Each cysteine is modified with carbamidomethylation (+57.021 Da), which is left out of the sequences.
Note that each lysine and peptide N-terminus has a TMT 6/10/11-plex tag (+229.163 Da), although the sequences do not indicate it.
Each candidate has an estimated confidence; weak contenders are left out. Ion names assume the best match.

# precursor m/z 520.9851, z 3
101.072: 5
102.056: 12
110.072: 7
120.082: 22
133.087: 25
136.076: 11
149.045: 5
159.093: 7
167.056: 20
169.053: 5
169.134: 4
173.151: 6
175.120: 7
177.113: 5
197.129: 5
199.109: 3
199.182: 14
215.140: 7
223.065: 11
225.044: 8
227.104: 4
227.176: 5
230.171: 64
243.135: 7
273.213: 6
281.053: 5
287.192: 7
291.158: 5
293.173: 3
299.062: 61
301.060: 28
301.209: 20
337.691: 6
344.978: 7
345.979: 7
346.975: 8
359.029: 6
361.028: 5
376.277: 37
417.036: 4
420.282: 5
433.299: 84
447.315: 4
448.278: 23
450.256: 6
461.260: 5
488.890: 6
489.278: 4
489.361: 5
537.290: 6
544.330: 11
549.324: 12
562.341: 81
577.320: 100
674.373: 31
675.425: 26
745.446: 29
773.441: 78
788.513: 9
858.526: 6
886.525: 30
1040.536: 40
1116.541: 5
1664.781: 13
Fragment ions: 376.277 (y1 +K), 433.299 (y2 +G), 562.341 (y3 +E), 675.425 (y4 +I), 788.513 (y5 +L), 301.209 (b1 +A), 448.278 (b2 +F), 577.320 (b3 +E), 674.373 (b4 +P), 773.441 (b5 +V), 886.525 (b6 +L), 544.330 (y3-H2O), 273.213 (a1), 420.282 (a2), 549.324 (a3), 745.446 (a5), 858.526 (a6), 169.134 (internal PV-CO), 197.129 (internal PV), 199.109 (internal EP-CO), 199.182 (internal LI-CO), 215.140 (internal IE-CO), 227.104 (internal EP), 227.176 (internal LI), 243.135 (internal IE), 102.056 (immonium E), 120.082 (immonium F), 230.171 (tag ion)
Top candidate: AFEPVLIEGK
Probability: 0.99
Mods: only the fixed ones
Matched intensity: 67%
Cleavages seen: 9 of 9
Source protein: DNA-directed RNA polymerase subunit beta' (rpoC, Q0K607)
Species: Cupriavidus necator
Termini: one end was not made by the enzyme
Residues the ladder does not order: none

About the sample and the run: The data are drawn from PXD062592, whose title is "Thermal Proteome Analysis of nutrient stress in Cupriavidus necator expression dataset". The sample under study is from Cupriavidus necator H16. Recorded for this sample: strain: H16; material: cells. Cleavage enzyme: trypsin. Spectrometer: Q Exactive. Charge deconvolution was applied to those fragments whose charge was readable.